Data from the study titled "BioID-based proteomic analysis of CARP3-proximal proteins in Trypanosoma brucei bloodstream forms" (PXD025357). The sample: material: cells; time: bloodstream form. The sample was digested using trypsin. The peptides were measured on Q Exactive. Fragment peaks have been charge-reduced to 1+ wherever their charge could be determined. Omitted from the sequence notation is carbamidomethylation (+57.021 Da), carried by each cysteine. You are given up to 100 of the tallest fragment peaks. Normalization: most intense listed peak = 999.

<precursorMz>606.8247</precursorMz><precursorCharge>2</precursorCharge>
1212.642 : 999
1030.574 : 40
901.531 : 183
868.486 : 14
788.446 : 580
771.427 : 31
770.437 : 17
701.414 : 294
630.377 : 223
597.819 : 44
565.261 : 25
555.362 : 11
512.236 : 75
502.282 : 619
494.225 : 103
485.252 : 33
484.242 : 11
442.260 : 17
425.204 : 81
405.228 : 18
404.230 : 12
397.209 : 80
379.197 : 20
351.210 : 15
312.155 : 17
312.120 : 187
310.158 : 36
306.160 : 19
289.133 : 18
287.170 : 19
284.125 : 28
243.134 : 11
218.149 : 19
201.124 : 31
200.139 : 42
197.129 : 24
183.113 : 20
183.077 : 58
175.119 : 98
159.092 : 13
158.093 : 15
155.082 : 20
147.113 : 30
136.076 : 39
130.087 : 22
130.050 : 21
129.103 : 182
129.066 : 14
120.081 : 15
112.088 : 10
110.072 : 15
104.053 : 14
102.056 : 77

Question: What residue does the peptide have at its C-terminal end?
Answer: That is arginine (R).

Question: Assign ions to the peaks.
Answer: 102.056 is Imm-E, 104.053 is Imm-M, 112.088 is Imm-R-NH3, 155.082 is a2, 158.093 is y1-NH3, 175.119 is y1, 183.077 is b2, 183.113 is int. LS-H2O, 197.129 is int. PV, 200.139 is int. AK, 201.124 is int. LS, 243.134 is int. EL, 284.125 is a3, 287.170 is int. SAK, 289.133 is y2-NH3, 306.160 is y2, 312.120 is b3, 351.210 is y6++, 397.209 is a4, 405.228 is y3, 425.204 is b4, 442.260 is y8-H2O++, 484.242 is a5, 485.252 is y4-NH3, 494.225 is b5-H2O, 502.282 is y4, 512.236 is b5, 565.261 is b6-H2O, 597.819 is parent-H2O++, 630.377 is y5, 701.414 is y6, 770.437 is y7-H2O, 788.446 is y7, 901.531 is y8, 1030.574 is y9, 1212.642 is parent

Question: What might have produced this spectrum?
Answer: (pyro)-QAELSAKPVMR
Confidence in the match: confident
Other contenders: none close

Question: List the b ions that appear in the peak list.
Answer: b2, b3, b4 and b5.

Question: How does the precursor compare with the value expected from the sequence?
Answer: The error is +1.3 ppm, given a calculated m/z of 606.8239.

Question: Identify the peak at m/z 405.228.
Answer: m/z 405.228 is labelled y3, which refers to the last 3 residues (VMR), charge 1+.